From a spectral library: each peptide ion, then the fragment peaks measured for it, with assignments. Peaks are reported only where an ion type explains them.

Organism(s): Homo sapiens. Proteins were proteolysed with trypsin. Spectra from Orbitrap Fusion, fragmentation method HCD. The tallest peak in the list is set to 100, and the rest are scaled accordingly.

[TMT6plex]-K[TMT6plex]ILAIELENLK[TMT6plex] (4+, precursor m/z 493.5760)
102.055:10 Imm-E|215.139:2 internal IE-CO|230.170:8 whole tag|243.134:3 internal IE|350.759:3 b2++|376.275:72 y1|407.302:11 b3++|442.820:38 b4++
489.359:36 y2|499.362:33 b5++|563.883:100 b6++|586.375:11 y3-NH3|603.402:22 y3|611.419:2 b7-H2O++|620.425:23 b7++|675.943:1 b8-H2O++
684.947:21 b8++|714.436:2 y4-H2O|715.422:11 y4-NH3|732.445:5 y4|733.458:3 b9-NH3++|741.968:6 b9++|828.503:2 y5-NH3|884.635:3 b4
1126.761:4 b6
Match confidence: 99%

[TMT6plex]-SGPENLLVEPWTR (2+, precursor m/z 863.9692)
159.092:5 Imm-W|175.119:28 y1|230.170:56 whole tag|256.144:8 internal PW-CO|259.140:5 y2-NH3|276.167:5 y2|284.140:10 internal PW|289.207:9 a1
317.202:26 b1|346.229:5 a2|374.223:18 b2|542.273:22 y4-NH3|559.299:100 y4|572.324:5 a4|600.320:15 b4|688.338:12 y5
714.363:26 b5|787.411:15 y6|799.453:10 a6|827.448:41 b6|854.965:27 prec-H2O++|855.464:39 prec-NH3++|900.495:19 y7|912.534:6 a7
940.531:39 b7|1013.580:9 y8|1039.598:42 b8|1127.620:16 y9|1140.642:6 a9|1151.616:6 b9-NH3|1168.641:74 b9|1353.716:19 y11
1410.737:28 y12
Match confidence: 99%